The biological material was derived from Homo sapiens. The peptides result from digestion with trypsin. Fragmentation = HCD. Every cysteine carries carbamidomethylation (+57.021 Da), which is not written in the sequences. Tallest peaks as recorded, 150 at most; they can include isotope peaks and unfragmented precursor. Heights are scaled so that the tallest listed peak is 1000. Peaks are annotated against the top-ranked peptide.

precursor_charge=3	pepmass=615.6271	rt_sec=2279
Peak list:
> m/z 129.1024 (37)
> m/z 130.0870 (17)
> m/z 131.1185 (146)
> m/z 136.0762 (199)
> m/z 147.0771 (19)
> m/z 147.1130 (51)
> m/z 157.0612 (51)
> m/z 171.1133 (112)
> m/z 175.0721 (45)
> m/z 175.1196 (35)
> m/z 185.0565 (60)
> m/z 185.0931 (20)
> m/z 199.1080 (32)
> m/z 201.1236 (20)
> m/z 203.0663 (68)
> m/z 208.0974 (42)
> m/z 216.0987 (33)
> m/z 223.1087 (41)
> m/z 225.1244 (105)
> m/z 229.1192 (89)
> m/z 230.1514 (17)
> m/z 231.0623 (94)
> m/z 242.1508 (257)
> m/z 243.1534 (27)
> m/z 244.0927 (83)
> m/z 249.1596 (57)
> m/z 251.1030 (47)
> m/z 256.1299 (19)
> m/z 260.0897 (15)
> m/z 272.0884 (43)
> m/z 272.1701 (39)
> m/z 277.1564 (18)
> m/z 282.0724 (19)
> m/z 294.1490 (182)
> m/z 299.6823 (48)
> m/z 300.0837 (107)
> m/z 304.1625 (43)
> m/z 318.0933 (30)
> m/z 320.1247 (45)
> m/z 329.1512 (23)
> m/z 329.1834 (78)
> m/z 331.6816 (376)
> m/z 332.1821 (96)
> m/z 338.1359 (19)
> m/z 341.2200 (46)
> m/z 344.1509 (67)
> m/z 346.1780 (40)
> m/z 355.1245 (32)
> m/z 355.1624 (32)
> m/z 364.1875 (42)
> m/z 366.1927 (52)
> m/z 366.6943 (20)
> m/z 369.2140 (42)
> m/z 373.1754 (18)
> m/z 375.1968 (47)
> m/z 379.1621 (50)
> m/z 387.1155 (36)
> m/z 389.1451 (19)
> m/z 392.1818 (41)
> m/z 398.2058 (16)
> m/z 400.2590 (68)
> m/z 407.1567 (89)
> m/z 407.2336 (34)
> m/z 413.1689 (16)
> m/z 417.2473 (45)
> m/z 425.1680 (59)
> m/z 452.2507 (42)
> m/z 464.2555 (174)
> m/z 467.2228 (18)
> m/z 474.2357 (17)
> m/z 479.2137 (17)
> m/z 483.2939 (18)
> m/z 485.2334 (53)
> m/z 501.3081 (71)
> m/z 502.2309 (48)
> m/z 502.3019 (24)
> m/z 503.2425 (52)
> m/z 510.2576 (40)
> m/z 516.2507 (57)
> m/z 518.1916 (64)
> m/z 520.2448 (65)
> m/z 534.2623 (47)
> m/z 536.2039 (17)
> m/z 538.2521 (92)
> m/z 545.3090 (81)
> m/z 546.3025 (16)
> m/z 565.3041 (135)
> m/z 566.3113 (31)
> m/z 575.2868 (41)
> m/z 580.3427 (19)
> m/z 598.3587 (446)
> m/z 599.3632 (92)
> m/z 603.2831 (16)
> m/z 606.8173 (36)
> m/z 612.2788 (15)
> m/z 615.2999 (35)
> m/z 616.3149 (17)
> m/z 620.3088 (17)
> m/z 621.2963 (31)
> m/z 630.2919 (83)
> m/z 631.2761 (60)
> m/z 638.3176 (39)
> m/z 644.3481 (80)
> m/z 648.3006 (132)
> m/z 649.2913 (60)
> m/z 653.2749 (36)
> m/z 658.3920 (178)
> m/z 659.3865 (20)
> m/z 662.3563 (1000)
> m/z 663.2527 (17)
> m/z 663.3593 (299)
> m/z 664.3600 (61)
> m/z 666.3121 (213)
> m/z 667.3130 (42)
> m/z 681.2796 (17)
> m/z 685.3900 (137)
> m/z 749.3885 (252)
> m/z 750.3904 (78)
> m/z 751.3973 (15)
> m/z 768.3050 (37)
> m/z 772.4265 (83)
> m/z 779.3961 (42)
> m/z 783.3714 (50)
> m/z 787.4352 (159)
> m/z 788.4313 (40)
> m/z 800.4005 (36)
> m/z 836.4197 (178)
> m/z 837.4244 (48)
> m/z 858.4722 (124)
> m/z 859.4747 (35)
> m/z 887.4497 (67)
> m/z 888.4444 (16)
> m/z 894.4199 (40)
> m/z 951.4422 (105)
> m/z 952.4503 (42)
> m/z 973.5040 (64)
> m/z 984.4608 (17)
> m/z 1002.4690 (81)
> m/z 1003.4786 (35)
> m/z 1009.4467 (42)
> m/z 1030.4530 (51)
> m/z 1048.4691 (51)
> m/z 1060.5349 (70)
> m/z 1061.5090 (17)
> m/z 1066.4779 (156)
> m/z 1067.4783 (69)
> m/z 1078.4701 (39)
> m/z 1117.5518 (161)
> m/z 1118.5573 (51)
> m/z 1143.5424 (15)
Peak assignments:
147.1130  y(1)
294.1490  y(2)
407.2336  y(3)
464.2555  y(4)
565.3041  y(5)
662.3563  y(6)
331.6816  y(6)^2+
749.3885  y(7)
375.1968  y(7)^2+
836.4197  y(8)
951.4422  y(9)
1066.4779  y(10)
242.1508  b(2)
329.1834  b(3)
503.2425  b(5)
666.3121  b(6)
779.3961  b(7)
894.4199  b(8)
1009.4467  b(9)
129.1024  y(1)-H2O
130.0870  y(1)-NH3
230.1514  y(2)-CH4SO
400.2590  y(4)-CH4SO
501.3081  y(5)-CH4SO
598.3587  y(6)-CH4SO
644.3481  y(6)-H2O
299.6823  y(6)-CH4SO^2+
685.3900  y(7)-CH4SO
366.1927  y(7)-H2O^2+
772.4265  y(8)-CH4SO
887.4497  y(9)-CH4SO
467.2228  y(9)-H2O^2+
1048.4691  y(10)-H2O
225.1244  b(2)-NH3
398.2058  b(4)-H2O
485.2334  b(5)-H2O
648.3006  b(6)-H2O
649.2913  b(6)-NH3
1078.4701  b(10)-H2O
638.3176  a(6)
751.3973  a(7)
147.0771  internal SS-CO
157.0612  internal SS-H2O
171.1133  internal GL
175.0721  internal SS
185.0565  internal DS-H2O
185.0931  internal SP
199.1080  internal PT
201.1236  internal LD-CO
203.0663  internal DS
216.0987  internal QS
223.1087  internal SY-CO
229.1192  internal LD
231.0623  internal DD
249.1596  internal YL-CO
251.1030  internal SY
256.1299  internal PTG
277.1564  internal YL
300.0837  internal DDS-H2O
318.0933  internal DDS
320.1247  internal SSY-H2O
338.1359  internal SSY
346.1780  internal SYL-H2O
364.1875  internal SYL
369.2140  internal PTGL
373.1754  internal SSPT
392.1818  internal YLD
425.1680  internal SSSY
479.2137  internal SYLD
516.2507  internal PTGLM(+15.99)
136.0762  Imm-Y
243.1534  b(2) isotope
332.1821  y(6)^2+ isotope
366.6943  y(7)-H2O^2+ isotope
566.3113  y(5) isotope
599.3632  y(6)-CH4SO isotope
663.3593  y(6) isotope
664.3600  y(6) 2nd isotope
667.3130  b(6) isotope
750.3904  y(7) isotope
837.4244  y(8) isotope
952.4503  y(9) isotope
1067.4783  y(10) isotope
Top candidate: LQSSSYLDDSSPTGLM(+15.99)K
Match confidence: 99%
Runners-up: none
Modifications: oxidation on M16
Elemental formula: C77H125N19O31S
Monoisotopic mass: 1843.8510 Da
Error: +4.6 ppm
Share of listed intensity explained: 70%
Protein: Basic helix-loop-helix ARNT-like protein 2 (BMAL2, Q8WYA1)
Measured neutral mass: 1843.859 Da